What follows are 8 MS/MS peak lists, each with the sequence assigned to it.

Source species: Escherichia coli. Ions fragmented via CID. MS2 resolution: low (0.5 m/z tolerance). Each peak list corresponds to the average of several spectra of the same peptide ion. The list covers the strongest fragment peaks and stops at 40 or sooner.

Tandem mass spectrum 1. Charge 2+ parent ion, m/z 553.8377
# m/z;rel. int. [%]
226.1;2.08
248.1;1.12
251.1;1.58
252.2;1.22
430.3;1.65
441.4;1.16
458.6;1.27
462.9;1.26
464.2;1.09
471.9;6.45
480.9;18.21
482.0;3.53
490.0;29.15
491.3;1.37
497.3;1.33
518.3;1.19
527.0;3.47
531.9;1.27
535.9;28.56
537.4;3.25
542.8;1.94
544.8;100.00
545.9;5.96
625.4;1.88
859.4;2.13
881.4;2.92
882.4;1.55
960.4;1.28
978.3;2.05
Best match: KPGTIKPHTK, 99%
Mods: none
Theoretical neutral mass: 1105.6608 Da
Ions assigned: {"y2+": 248.1, "y8+": 881.4, "y9+": 978.3, "y9++": 490.0, "b2+": 226.1, "b8+": 859.4, "b9++ or y9-H2O++": 480.9, "precursor-H2O++": 544.8, "y8+ 13C": 882.4}

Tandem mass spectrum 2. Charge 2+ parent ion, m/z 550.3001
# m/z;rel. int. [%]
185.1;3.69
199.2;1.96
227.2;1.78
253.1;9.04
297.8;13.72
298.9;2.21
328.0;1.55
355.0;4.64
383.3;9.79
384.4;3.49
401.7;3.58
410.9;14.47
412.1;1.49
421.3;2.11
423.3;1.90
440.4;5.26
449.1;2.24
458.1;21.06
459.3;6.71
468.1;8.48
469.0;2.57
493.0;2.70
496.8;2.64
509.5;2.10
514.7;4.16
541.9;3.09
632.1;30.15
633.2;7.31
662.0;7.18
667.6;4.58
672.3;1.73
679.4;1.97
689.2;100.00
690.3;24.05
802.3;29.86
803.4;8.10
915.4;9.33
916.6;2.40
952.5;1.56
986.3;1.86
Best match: IALIGPNGC(cam)GK, 99%
Mods: carbamidomethylation on C9
Theoretical neutral mass: 1098.5856 Da
Protein's organism: Escherichia coli
Ions assigned: {"y4+": 421.3, "y6+": 632.1, "y7+": 689.2, "y8+": 802.3, "y8++": 401.7, "y9+": 915.4, "y9++": 458.1, "b2+": 185.1, "b3+": 297.8, "b4+": 410.9, "b5+": 468.1, "a4+": 383.3, "b5+ 13C": 469.0, "y6+ 13C": 633.2, "y7+ 13C": 690.3, "y8+ 13C": 803.4, "y9+ 13C": 916.6}

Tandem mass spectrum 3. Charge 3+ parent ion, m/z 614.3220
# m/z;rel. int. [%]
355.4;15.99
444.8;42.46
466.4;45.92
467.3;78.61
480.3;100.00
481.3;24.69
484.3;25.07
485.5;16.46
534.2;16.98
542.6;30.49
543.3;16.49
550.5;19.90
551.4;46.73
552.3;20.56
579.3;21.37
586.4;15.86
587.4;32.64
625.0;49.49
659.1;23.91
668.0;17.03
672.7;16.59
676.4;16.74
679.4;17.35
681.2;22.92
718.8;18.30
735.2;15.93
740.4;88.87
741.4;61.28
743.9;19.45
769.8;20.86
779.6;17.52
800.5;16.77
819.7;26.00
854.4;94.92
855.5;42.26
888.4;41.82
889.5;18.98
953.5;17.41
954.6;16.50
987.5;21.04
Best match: KLLEQEM(ox)VNFLFEGK, 99%
Mods: oxidation on M7
Theoretical neutral mass: 1839.9441 Da
Protein's organism: Escherichia coli
Ions assigned: {"y4+": 480.3, "y6+": 740.4, "y7+": 854.4, "y8+": 953.5, "y11++": 679.4, "y12++": 743.9, "y13++": 800.5, "b3+": 355.4, "b4+": 484.3, "b7+": 888.4, "b7++": 444.8, "b8+": 987.5, "b9++": 551.4, "b10++": 625.0, "b11++": 681.2, "b13++": 819.7, "b4-NH3+": 467.3, "y4+ 13C": 481.3, "y7+ 13C": 855.5, "b7+ 13C": 889.5}

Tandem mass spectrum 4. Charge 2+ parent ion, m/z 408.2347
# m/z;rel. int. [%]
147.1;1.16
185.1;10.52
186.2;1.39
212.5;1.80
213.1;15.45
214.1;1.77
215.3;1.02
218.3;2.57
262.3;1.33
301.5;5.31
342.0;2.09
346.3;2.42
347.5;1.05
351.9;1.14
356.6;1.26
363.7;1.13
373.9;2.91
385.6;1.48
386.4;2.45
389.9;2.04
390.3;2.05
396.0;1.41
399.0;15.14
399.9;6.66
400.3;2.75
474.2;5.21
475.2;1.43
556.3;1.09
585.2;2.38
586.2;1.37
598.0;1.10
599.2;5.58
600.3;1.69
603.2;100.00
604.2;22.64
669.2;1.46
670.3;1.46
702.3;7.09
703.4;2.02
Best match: IVEQGAAK, 99%
Mods: none
Theoretical neutral mass: 814.4549 Da
Protein's organism: Escherichia coli
Ions assigned: {"y2+": 218.3, "y4+": 346.3, "y5+": 474.2, "y6+": 603.2, "y7+": 702.3, "b2+": 213.1, "b3+": 342.0, "y6-H2O+": 585.2, "a2+": 185.1, "precursor-H2O++": 399.0, "y5+ 13C": 475.2, "y6+ 13C": 604.2, "y7+ 13C": 703.4}

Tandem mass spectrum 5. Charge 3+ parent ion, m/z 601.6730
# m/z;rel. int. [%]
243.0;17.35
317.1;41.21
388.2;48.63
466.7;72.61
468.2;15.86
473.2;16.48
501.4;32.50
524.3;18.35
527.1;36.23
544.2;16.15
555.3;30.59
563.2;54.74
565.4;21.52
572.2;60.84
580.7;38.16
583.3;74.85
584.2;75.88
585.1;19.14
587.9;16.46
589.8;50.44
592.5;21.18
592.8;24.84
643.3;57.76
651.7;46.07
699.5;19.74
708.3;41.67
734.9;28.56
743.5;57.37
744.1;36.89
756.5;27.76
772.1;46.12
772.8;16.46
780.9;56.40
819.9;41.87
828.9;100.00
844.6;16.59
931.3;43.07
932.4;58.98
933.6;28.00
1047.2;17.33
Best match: NGATTVASTMIIAALAGIK, 99%
Mods: none
Theoretical neutral mass: 1801.9972 Da
Protein's organism: Escherichia coli
Ions assigned: {"y3+": 317.1, "y4+": 388.2, "y6+": 572.2, "y7+": 643.3, "y8+": 756.5, "y16++": 780.9, "b3+": 243.0, "b6+": 544.2, "b10++": 468.2, "b11++": 524.3, "b12++": 580.7, "b14++": 651.7, "b15++": 708.3, "b16++": 744.1, "b17++": 772.8, "b18++": 828.9, "b15-H2O++": 699.5, "b16-H2O++": 734.9, "b18-H2O++": 819.9}

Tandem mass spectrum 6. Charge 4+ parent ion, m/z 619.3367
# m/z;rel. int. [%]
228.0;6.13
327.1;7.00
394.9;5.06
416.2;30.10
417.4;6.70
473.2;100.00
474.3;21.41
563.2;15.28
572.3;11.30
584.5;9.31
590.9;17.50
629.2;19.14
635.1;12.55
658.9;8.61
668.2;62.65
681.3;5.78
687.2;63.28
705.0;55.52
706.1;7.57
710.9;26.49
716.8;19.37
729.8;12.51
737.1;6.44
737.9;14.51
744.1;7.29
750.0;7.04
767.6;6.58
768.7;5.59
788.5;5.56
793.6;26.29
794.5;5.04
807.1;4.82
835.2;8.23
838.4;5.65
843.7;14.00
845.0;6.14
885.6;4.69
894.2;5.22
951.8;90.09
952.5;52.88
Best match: LNVPIGEILHVGDDLTTDVGGAIR, 90%
Mods: none
Theoretical neutral mass: 2473.3177 Da
Protein's organism: Escherichia coli
Ions assigned: {"y4+": 416.2, "y5+": 473.2, "y6+": 572.3, "y7+": 687.2, "y8+": 788.5, "y8++": 394.9, "y21+++": 716.8, "y22+++": 750.0, "b2+": 228.0, "b3+": 327.1, "b14++": 737.1, "b15++": 793.6, "b16++": 843.7, "b18++": 951.8, "b17-H2O++": 885.6, "b11-H2O++ or y17+++": 584.5, "y4+ 13C": 417.4, "y5+ 13C": 474.3}

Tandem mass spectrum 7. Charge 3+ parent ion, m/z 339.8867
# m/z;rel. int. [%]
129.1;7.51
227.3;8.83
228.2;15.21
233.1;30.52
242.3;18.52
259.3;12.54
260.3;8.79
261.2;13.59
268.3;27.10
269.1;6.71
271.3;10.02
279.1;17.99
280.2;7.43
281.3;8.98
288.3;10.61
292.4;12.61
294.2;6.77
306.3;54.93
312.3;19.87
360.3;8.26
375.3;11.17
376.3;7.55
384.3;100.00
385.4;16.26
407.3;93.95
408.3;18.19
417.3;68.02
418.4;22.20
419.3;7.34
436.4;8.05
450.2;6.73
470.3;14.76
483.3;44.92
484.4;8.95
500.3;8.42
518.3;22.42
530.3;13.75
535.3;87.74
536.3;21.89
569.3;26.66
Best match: KVGVVQFIK, 99%
Mods: none
Theoretical neutral mass: 1016.6383 Da
Protein's organism: Escherichia coli
Ions assigned: {"y3+": 407.3, "y4+": 535.3, "y4++": 268.3, "b2+": 228.2, "b4+": 384.3, "b5+": 483.3, "b6++": 306.3, "b8++": 436.4, "y1-H2O+": 129.1, "y4-NH3+": 518.3, "b5++ or y2-H2O+": 242.3, "b4+ 13C": 385.4, "y3+ 13C": 408.3, "b5+ 13C": 484.4, "y4+ 13C": 536.3}

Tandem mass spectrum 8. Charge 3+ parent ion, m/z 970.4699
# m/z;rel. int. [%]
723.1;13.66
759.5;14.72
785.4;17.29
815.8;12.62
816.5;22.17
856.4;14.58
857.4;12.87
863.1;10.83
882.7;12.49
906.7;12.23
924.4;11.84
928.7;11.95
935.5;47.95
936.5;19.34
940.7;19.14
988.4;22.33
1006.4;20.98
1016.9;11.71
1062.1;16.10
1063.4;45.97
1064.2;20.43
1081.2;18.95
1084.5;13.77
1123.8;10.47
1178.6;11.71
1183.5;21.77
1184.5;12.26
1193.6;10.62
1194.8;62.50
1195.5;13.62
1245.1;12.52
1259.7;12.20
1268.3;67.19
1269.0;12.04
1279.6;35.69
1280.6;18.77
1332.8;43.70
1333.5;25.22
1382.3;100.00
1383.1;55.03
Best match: HGYQEGIALDVNGYISEGAGENLFEVK, 99%
Mods: none
Theoretical neutral mass: 2908.3879 Da
Protein's organism: Escherichia coli
Ions assigned: {"y8+": 935.5, "y9+": 1006.4, "y12+": 1279.6, "b7+": 785.4, "b8+": 856.4, "b10+": 1084.5, "b11+": 1183.5, "b14++": 759.5, "b15++": 815.8, "b17++": 924.4, "b21++": 1081.2, "b23++": 1194.8, "b24++": 1268.3, "b25++": 1332.8, "b26++": 1382.3, "b19++ or y9-H2O+": 988.4, "y10+ or y20++": 1063.4, "y8+ 13C": 936.5, "b11+ 13C": 1184.5}